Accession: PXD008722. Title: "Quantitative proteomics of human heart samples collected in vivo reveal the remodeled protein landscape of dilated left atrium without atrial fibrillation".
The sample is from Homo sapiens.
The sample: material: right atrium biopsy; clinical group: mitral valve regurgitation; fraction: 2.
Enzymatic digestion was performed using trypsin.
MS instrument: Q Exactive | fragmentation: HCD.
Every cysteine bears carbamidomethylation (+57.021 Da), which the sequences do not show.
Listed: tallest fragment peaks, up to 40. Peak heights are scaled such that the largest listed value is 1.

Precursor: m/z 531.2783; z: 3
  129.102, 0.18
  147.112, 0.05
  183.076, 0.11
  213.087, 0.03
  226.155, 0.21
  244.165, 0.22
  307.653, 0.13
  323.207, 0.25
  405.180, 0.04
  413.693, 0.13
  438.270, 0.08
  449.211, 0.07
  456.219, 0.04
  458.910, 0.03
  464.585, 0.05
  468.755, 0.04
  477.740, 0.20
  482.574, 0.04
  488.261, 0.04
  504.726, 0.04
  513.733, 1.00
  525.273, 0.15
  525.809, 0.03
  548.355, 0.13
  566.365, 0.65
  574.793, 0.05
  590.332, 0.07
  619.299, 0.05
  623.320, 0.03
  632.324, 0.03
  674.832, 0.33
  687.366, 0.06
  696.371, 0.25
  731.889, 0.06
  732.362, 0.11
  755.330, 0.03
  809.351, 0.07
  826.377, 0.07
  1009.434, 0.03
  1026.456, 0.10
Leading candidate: (ac)-SAPDEGRRDPPKPK
Conf.: 99%
Calculated monoisotopic mass: 1590.8114 Da
Mass error: +1.0 ppm
Cleavages seen: 9 of 13
From protein: Perilipin-4 (PLIN4, Q96Q06)
Position in protein: 2-15
Organism: Homo sapiens
Order not shown by the fragments: P3-D4, G6-R7, P10-K12
Marked peaks:
  129.102, 0.18 = y1-18
  147.112, 0.05 = y1
  183.076, 0.11 = b2-18
  213.087, 0.03 = int PD
  226.155, 0.21 = y2-18
  244.165, 0.22 = y2
  307.653, 0.13 = unknown
  323.207, 0.25 = int PPK
  405.180, 0.04 = unknown
  413.693, 0.13 = unknown
  438.270, 0.08 = unknown
  449.211, 0.07 = unknown
  456.219, 0.04 = b8^2+
  458.910, 0.03 = unknown
  464.585, 0.05 = y12^3+
  468.755, 0.04 = unknown
  477.740, 0.20 = unknown
  482.574, 0.04 = unknown
  488.261, 0.04 = y13^3+
  504.726, 0.04 = b9-18^2+
  513.733, 1.00 = b9^2+
  525.273, 0.15 = parent-18^3+
  525.809, 0.03 = y9^2+
  548.355, 0.13 = unknown
  566.365, 0.65 = y5
  574.793, 0.05 = unknown
  590.332, 0.07 = y10^2+
  619.299, 0.05 = unknown
  623.320, 0.03 = unknown
  632.324, 0.03 = unknown
  674.832, 0.33 = b12^2+
  687.366, 0.06 = y12-18^2+
  696.371, 0.25 = y12^2+
  731.889, 0.06 = y13^2+
  732.362, 0.11 = unknown
  755.330, 0.03 = b7
  809.351, 0.07 = unknown
  826.377, 0.07 = unknown
  1009.434, 0.03 = b9-17
  1026.456, 0.10 = b9